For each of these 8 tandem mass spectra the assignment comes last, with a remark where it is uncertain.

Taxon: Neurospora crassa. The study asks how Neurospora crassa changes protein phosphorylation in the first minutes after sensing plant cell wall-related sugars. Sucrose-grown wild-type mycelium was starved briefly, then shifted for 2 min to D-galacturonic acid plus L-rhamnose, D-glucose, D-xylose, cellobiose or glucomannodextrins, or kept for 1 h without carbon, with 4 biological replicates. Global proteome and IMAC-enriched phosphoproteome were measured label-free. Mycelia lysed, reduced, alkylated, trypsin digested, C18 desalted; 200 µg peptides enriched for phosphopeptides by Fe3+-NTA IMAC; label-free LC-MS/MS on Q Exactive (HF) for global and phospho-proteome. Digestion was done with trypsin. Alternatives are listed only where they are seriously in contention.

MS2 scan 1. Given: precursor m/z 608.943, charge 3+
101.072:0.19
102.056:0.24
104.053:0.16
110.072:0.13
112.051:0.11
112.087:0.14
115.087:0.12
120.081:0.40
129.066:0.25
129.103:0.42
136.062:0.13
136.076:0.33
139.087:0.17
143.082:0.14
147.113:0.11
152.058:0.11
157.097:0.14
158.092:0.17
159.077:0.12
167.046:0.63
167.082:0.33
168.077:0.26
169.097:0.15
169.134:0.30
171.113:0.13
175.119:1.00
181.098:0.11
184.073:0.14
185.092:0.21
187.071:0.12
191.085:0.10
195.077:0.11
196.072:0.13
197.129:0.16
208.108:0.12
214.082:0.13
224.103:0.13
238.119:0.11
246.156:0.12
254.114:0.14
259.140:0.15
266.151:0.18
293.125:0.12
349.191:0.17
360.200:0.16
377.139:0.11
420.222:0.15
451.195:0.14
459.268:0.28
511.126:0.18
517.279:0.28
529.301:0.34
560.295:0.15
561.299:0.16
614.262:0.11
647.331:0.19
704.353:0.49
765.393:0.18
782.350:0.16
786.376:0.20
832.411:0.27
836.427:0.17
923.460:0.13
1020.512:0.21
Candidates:
  SMTNT[Phospho]PPALGAGGMVNAR, 0.75
  S[Phospho]MTNTPPALGAGGMVNAR, 0.20
  SMT[Phospho]NTPPALGAGGMVNAR, 0.05
What each peak is (best match): 175.119 is y1+, 704.353 is y7+, 459.268 is y4+, 832.411 is y9+, 647.331 is y6+, 266.151 is int(PPA), 158.092 is y1-NH3+, 104.053 is immonium M, 782.350 is b8-H3PO4+, 360.200 is y3+, 112.087 is immonium R-NH3, 246.156 is y2+, 614.262 is b6-H3PO4+, 191.085 is a2+

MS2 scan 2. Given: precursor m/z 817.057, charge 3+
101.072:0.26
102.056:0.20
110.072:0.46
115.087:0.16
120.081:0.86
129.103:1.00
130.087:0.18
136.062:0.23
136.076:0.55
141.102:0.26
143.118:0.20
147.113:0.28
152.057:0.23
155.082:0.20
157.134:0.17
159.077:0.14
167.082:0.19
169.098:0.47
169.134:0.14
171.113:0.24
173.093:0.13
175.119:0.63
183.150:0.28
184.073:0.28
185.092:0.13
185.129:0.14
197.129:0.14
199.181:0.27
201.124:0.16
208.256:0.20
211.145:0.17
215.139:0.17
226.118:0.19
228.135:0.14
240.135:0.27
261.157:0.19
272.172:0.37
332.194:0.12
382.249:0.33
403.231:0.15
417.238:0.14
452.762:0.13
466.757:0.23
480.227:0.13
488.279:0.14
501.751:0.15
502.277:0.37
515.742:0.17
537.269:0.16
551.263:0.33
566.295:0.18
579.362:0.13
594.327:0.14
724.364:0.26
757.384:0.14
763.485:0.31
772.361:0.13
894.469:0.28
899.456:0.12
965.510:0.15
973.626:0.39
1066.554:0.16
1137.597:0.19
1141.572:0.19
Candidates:
  S[Phospho]RS[Phospho]KGPGGGLAAIATAGLGTYAANK, 0.99
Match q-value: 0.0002
What each peak is: 129.103 is y1-H2O+, 136.076 is immonium Y, 551.263 is b12-H3PO4++, 894.469 is y9+, 147.113 is y1+, 724.364 is y7+, 1137.597 is y12+, 261.157 is y2+, 130.087 is y1-NH3+, 566.295 is y5+, 515.742 is b11-H3PO4++, 1066.554 is y11+, 965.510 is y10+, 403.231 is y4+, 228.135 is int(GGL), 480.227 is b10-H3PO4++, 332.194 is y3+

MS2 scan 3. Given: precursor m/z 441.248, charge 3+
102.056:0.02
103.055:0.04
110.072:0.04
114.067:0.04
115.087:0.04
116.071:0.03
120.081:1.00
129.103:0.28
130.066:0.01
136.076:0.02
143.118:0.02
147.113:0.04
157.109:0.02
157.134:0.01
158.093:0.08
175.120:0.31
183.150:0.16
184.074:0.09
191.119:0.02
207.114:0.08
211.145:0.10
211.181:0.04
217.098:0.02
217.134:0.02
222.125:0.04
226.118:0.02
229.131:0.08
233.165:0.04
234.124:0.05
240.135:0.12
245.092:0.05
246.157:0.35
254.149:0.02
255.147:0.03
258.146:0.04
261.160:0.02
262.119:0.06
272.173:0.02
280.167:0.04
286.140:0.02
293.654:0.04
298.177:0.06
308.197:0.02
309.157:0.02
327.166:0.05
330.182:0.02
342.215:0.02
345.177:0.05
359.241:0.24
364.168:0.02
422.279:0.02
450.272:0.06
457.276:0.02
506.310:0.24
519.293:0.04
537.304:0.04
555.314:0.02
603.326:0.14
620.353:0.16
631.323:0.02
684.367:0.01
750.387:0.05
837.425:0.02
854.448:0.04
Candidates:
  EKPLSFNFLAR, 0.99
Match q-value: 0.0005
What each peak is: 120.081 is immonium F, 246.157 is y2+, 175.120 is y1+, 506.310 is y4+, 359.241 is y3+, 620.353 is y5+, 183.150 is int(PL-CO), 603.326 is y5-NH3+, 240.135 is b2-H2O+, 211.145 is int(PL), 229.131 is y2-NH3+, 158.093 is y1-NH3+, 298.177 is int(PLS), 450.272 is b4-H2O+, 262.119 is int(FN), 234.124 is int(FN-CO), 537.304 is b5-H2O+, 854.448 is y7+, 258.146 is b2+, 280.167 is int(PLS-H2O), 233.165 is int(FL-CO), 342.215 is y3-NH3+, 837.425 is y7-NH3+, 102.056 is a1+, 261.160 is int(FL), 555.314 is b5+, 157.109 is y1-H2O+, 684.367 is b6-H2O+

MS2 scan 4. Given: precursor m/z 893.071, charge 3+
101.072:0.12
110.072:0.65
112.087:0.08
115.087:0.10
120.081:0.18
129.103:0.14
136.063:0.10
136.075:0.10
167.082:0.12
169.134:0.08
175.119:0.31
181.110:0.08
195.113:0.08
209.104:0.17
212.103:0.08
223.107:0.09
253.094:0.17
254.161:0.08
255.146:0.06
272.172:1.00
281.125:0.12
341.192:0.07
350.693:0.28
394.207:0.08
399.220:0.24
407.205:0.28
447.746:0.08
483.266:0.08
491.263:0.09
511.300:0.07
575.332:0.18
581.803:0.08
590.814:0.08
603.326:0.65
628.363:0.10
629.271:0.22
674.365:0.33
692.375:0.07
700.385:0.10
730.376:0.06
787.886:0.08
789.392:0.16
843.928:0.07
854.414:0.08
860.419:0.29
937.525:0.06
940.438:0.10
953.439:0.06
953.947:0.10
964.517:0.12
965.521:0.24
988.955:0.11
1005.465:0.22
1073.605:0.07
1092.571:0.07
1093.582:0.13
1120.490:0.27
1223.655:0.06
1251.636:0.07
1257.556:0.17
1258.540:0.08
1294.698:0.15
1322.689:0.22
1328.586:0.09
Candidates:
  SYRPVPPPAQSAAHDTDDYGIS[Phospho]PR, 0.99
What each peak is: 272.172 is y2+, 110.072 is immonium H, 603.326 is b5+, 674.365 is y6-H3PO4+, 175.119 is y1+, 860.419 is p-H3PO4+++, 407.205 is b3+, 350.693 is b6++, 1120.490 is y10-H3PO4+, 399.220 is b7++, 965.521 is b9+, 1322.689 is b13+, 1005.465 is y9-H3PO4+, 575.332 is a5+, 253.094 is int(HD), 209.104 is int(AH), 1257.556 is y11-H3PO4+, 789.392 is y7-H3PO4+, 1294.698 is a13+, 1093.582 is b10+, 101.072 is immonium Q, 988.955 is y19-H3PO4++, 136.075 is immonium Y, 953.947 is b18++ M+1, 940.438 is y18-H3PO4++, 700.385 is b6+, 223.107 is a2+, 491.263 is int(PPPAQ), 1328.586 is y12-H3PO4+, 581.803 is b11-H2O++, 112.087 is immonium R-NH3, 254.161 is y2-H2O+, 394.207 is int(PPAQ), 787.886 is b15++, 483.266 is b9++, 181.110 is int(AH-CO), 195.113 is int(PP), 447.746 is b8++, 590.814 is b11++, 341.192 is y3-H3PO4+, 511.300 is y5-H3PO4+, 937.525 is a9+, 255.146 is y2-NH3+, 953.439 is b18++, 730.376 is b14++

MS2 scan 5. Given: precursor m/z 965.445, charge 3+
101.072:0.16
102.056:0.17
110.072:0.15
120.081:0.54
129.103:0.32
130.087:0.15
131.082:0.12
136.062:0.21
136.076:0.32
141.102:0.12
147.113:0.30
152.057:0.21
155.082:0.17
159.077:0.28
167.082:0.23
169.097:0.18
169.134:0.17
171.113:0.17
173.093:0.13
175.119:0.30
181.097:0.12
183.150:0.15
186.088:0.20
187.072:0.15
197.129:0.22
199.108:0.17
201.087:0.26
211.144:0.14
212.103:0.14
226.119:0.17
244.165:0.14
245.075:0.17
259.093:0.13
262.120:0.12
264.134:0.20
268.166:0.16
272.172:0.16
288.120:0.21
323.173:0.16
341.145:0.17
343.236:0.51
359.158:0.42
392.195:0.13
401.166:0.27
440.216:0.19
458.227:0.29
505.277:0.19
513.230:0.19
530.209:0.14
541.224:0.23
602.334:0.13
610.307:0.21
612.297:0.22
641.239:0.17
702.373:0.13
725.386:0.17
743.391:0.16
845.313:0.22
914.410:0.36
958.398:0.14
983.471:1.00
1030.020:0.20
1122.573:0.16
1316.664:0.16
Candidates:
  SAEAVITAIPTSDEEGEIPS[Phospho]DTEEPVK, 0.85
  SAEAVITAIPTSDEEGEIPSDT[Phospho]EEPVK, 0.05
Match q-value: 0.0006
What each peak is (best match): 983.471 is y9-H3PO4+, 343.236 is y3+, 359.158 is b4+, 129.103 is y1-H2O+, 147.113 is y1+, 458.227 is b5+, 159.077 is b2+, 401.166 is int(PTSD), 541.224 is y9++, 288.120 is b3+, 440.216 is b5-H2O+, 341.145 is b4-H2O+, 725.386 is b8-H2O+, 102.056 is immonium E, 743.391 is b8+, 130.087 is y1-NH3+, 530.209 is int(PTSDE), 702.373 is y6+, 131.082 is a2+

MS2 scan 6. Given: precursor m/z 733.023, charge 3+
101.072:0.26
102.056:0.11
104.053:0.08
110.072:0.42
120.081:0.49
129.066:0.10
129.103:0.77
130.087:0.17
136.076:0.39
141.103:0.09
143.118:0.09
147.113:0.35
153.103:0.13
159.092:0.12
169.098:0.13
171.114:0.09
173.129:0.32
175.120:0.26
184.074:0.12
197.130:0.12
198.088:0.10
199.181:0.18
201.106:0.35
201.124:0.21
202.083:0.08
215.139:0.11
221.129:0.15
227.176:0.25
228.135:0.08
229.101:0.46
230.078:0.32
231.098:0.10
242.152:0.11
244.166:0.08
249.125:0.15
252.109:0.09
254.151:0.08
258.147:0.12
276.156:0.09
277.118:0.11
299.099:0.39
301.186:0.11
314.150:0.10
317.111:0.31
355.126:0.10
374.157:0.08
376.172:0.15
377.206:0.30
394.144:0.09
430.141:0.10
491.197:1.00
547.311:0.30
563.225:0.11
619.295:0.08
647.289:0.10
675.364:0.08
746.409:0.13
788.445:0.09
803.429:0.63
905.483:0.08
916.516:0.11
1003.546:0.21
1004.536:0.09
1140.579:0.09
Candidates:
  DNSMLTFEGAQSLGAQGITEK, 0.99
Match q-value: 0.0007
What each peak is: 129.103 is y1-H2O+, 803.429 is y8+, 120.081 is immonium F, 299.099 is b3-H2O+, 147.113 is y1+, 230.078 is b2+, 317.111 is b3+, 377.206 is y3+, 547.311 is y5+, 101.072 is immonium Q, 1003.546 is y10+, 130.087 is y1-NH3+, 746.409 is y7+, 258.147 is y2-H2O+, 102.056 is immonium E, 242.152 is int(LGA), 916.516 is y9+, 314.150 is int(GAQG), 430.141 is b4-H2O+, 276.156 is y2+, 675.364 is y6+, 104.053 is immonium M, 202.083 is a2+

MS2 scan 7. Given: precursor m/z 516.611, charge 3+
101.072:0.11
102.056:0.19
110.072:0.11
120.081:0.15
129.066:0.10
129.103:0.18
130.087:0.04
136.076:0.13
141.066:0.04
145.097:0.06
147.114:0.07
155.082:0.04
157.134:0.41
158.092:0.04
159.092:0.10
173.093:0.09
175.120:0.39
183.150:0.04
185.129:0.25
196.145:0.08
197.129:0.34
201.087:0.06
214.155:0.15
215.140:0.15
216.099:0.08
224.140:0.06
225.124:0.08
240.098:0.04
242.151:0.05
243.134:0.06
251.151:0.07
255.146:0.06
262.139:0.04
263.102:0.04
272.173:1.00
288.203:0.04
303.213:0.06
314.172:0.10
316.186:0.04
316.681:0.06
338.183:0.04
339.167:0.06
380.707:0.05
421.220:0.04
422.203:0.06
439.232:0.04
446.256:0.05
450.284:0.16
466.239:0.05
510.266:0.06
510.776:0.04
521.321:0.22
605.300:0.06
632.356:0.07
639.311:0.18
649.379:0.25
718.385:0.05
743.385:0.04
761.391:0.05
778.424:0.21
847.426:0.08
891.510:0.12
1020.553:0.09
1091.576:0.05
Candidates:
  QLNTAELEQAFKR, 0.99
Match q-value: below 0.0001
What each peak is: 175.120 is y1+, 649.379 is y5+, 521.321 is y4+, 778.424 is y6+, 102.056 is immonium E, 639.311 is b6-H2O+, 450.284 is y3+, 120.081 is immonium F, 214.155 is a2+, 891.510 is y7+, 101.072 is a1+, 314.172 is int(AEL), 1020.553 is y8+, 225.124 is b2-NH3+, 632.356 is y5-NH3+, 224.140 is b2-H2O+, 316.681 is y5-NH3++, 510.266 is b5-H2O+, 339.167 is b3-NH3+, 303.213 is y2+, 446.256 is y7++, 380.707 is y6-H2O++, 761.391 is y6-NH3+, 242.151 is b2+, 1091.576 is y9+, 510.776 is y8++, 338.183 is b3-H2O+, 439.232 is b4-H2O+, 158.092 is y1-NH3+

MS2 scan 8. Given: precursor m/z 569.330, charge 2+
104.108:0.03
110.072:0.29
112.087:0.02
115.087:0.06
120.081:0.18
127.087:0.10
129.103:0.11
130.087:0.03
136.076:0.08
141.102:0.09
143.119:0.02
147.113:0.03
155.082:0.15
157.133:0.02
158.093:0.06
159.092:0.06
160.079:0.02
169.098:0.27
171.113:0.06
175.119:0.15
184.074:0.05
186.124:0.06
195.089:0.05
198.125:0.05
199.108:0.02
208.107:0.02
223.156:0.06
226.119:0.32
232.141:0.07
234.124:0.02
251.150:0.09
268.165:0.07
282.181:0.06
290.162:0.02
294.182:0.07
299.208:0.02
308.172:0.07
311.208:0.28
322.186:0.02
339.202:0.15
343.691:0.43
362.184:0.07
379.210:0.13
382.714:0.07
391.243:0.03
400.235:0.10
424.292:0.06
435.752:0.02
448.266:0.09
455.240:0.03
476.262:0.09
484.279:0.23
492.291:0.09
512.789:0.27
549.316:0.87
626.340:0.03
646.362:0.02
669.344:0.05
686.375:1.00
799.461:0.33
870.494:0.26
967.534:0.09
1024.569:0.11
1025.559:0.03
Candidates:
  IGPALHGLFGR, 0.99
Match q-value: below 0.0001
What each peak is: 686.375 is y6+, 549.316 is y5+, 343.691 is y6++, 799.461 is y7+, 226.119 is int(GPA), 110.072 is immonium H, 311.208 is a4+, 169.098 is int(PA), 512.789 is y10++, 870.494 is y8+, 484.279 is y9++, 120.081 is immonium F, 155.082 is int(GP), 175.119 is y1+, 339.202 is b4+, 379.210 is y3+, 1024.569 is y10+, 127.087 is int(GP-CO), 400.235 is y7++, 476.262 is int(PALHG), 251.150 is int(LH), 492.291 is y4+, 141.102 is int(PA-CO), 232.141 is y2+, 268.165 is b3+, 362.184 is y3-NH3+, 308.172 is int(LHG), 171.113 is b2+, 158.093 is y1-NH3+, 282.181 is int(PAL), 223.156 is int(LH-CO), 669.344 is y6-NH3+, 195.089 is int(HG), 455.240 is int(HGLF), 112.087 is immonium R-NH3, 435.752 is y8++, 322.186 is int(ALH), 143.119 is a2+, 646.362 is b7+